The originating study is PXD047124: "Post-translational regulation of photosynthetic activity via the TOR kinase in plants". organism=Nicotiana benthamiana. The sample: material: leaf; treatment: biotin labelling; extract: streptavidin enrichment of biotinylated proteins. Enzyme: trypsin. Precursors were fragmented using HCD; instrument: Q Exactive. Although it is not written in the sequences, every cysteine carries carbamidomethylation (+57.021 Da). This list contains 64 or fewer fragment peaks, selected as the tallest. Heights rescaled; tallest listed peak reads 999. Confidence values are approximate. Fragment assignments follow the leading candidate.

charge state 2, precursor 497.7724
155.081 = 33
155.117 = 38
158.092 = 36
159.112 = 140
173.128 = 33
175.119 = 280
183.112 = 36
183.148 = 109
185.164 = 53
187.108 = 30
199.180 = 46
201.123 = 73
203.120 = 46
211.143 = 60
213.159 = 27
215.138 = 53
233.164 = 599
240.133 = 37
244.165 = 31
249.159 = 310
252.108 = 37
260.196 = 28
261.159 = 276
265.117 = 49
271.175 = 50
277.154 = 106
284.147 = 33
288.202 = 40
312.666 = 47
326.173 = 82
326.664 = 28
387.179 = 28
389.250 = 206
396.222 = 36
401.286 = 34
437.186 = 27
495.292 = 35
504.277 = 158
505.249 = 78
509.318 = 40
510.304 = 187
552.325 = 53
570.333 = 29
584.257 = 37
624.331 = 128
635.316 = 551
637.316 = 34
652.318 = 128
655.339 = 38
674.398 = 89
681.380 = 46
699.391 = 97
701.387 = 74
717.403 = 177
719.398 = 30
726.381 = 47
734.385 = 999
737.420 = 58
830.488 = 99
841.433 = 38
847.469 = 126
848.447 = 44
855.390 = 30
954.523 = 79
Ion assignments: {"158.09": "y1-NH3", "175.12": "y1", "185.16": "internal-LV-CO", "213.16": "internal-LV", "215.14": "internal-TL", "233.16": "a2", "261.16": "b2", "271.18": "y2-NH3", "288.20": "y2", "389.25": "y3", "504.28": "y4", "635.32": "y5", "734.39": "y6", "847.47": "y7"}
Peptide call: FLVMDTLR
Match confidence: 0.99
Could also be: none found
Modified residues: none; Calculated mass: 993.5317 Da; Error: -1.5 ppm; Explained intensity: 51%; Bonds covered: 7 of 7; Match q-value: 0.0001; Order not shown by the fragments: none